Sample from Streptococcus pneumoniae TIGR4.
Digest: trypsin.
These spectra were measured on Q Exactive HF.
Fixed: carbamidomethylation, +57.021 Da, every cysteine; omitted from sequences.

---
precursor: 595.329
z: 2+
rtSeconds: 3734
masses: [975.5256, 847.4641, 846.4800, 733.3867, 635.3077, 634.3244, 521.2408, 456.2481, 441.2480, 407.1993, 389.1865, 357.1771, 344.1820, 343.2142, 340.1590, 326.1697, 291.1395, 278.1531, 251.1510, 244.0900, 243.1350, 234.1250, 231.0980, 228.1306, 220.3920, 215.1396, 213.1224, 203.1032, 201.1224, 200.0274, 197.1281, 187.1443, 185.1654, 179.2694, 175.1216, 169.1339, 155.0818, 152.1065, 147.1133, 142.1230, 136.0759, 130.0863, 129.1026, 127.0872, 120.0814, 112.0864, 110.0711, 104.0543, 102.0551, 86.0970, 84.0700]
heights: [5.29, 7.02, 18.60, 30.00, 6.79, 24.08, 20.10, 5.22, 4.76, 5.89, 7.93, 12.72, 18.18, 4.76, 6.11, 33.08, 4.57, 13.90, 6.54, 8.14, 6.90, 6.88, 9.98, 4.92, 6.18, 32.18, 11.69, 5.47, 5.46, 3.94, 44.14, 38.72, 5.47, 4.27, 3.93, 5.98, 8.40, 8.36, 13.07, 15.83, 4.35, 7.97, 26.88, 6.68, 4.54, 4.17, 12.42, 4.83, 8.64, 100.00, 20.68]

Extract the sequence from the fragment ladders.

Precursor (2+) at m/z 595.329: neutral mass 1188.643 Da.

y ladder, read from the C-terminal end, beginning with water plus a proton (19.018):
y1 147.1133: +128.0955 = K
y2 278.1531: +131.0398 = M
y3 407.1993: +129.0462 = E
y4 521.2408: +114.0415 = N
y5 634.3244: +113.0836 = L/I
y6 733.3867: +99.0623 = V
y7 846.4800: +113.0933 = L/I
y8 975.5256: +129.0456 = E
MH+ - last y ion: 214.13 = possibly L/I + T (order not shown)

b ladder as read from the N-terminus, with a proton (1.007) as the base:
b2 215.1396: +214.1323 = possibly L/I + T (order not shown)
b3 344.1820: +129.0424 = E

Combined: [gap 214.1323]ELVLNEMK. These steps give only the mass of each gap. L stands for leucine or isoleucine, which have the same mass.

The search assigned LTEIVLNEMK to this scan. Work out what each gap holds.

LT weighs 214.132, for the gap of 214.1323.
The whole peptide comes to 1188.642 Da, against 1188.643 measured.

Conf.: high, 99%
Fragment annotation: Imm-L/I (86.10), Imm-E (102.06), Imm-M (104.05), y1-H2O (129.10), y1-NH3 (130.09), y1 (147.11), a2 (187.14), b2-H2O (197.13), int TE-CO (203.10), b2 (215.14), int TE (231.10), int EI (243.14), y2 (278.15), b3-H2O (326.17), b3 (344.18), int LNE (357.18), y3-H2O (389.19), y3 (407.20), int VLNE (456.25), y4 (521.24), y5 (634.32), y6 (733.39), y7 (846.48), y8 (975.53)